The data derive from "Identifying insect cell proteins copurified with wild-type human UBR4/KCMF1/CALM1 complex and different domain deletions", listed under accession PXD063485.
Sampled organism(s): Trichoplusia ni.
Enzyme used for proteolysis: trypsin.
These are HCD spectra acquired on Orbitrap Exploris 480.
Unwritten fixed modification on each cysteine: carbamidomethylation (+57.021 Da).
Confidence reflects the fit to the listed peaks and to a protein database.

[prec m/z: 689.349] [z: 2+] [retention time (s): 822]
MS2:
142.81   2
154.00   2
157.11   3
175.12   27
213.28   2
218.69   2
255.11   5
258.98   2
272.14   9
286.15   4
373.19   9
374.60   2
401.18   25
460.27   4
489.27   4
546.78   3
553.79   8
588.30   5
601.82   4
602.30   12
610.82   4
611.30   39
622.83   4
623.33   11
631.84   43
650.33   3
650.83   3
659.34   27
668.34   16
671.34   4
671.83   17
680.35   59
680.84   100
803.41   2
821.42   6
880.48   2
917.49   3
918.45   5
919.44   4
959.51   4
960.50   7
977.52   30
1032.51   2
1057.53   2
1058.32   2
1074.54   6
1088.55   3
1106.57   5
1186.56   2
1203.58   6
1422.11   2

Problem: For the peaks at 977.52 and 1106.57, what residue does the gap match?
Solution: The gap is 129.05, which matches glutamate (E), residue mass 129.04.

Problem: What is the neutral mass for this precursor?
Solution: 1376.683 Da, the result of (m/z minus 1.00728) times 2.

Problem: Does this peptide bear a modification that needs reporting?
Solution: No, none to report.

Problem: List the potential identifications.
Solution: DREPPPPERER - 0.99

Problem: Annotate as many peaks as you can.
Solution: {"y1-H2O": 157.11, "y1": 175.12, "b2-NH3": 255.11, "b2": 272.14, "y2-H2O": 286.15, "a3": 373.19, "b3": 401.18, "y3": 460.27, "y8^2": 489.27, "y9^2": 553.79, "b10^2": 602.30, "y10-H2O^2": 622.83, "y10-NH3^2": 623.33, "y10^2": 631.84, "prec-H2O^2": 680.35, "prec-NH3^2": 680.84, "y8-H2O": 959.51, "y8-NH3": 960.50, "y8": 977.52, "b9": 1074.54, "y9-H2O": 1088.55, "y9": 1106.57, "b10-NH3": 1186.56, "b10": 1203.58}

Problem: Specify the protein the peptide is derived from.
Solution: Cleavage and polyadenylation specificity factor subunit 6 (LOC113500207, A0A7E5W943), residues 727 to 737.

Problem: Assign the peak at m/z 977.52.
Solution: m/z 977.52 corresponds to y8, i.e. the last 8 residues (PPPPERER), charge 1+.

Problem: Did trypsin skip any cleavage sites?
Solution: 2 missed, following R2 and R9.